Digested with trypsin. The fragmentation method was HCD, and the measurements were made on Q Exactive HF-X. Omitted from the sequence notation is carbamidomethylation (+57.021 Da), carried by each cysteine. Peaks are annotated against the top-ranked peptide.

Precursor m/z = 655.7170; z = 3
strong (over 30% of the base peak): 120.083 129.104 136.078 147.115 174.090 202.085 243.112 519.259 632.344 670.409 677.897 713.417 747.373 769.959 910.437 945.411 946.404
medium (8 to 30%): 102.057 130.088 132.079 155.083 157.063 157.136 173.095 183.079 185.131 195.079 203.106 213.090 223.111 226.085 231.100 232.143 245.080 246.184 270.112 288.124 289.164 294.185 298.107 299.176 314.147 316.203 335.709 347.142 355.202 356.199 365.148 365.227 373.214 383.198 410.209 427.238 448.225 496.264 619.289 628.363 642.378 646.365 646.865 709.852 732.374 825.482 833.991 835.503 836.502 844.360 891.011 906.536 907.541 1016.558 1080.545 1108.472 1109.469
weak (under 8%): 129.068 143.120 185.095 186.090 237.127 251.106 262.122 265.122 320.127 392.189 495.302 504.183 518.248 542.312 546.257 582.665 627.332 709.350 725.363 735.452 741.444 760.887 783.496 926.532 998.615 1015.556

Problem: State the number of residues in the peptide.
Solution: The peptide is 19 residues long.

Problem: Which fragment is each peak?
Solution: E immonium at 102.057 | y1-H2O at 129.104 | y1-NH3 at 130.088 | y1 at 147.115 | a2 at 157.136 | b2 at 185.131 | y2 at 246.184 | b3 at 299.176 | internal-PASV at 355.202 | internal-NQI at 356.199 | b4-NH3 at 410.209 | b4 at 427.238 | y12++ at 642.378 | y13++ at 677.897 | y14++ at 713.417 | y15++ at 769.959 | y16-NH3++ at 825.482 | y16++ at 833.991 | y17++ at 891.011 | y18++ at 926.532 | y9 at 998.615

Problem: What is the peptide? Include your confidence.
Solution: LANQIAAGEVIERPASVVK, probability 99%
Apparently also in the isolation window: ETGLYDLASEGR [z=2] - b2 at 231.100 | y2 at 232.143 | b3 at 288.124 | y4 at 448.225 | y5 at 519.259 | y6 at 632.344 | y7 at 747.373 | y8 at 910.437 | y10 at 1080.545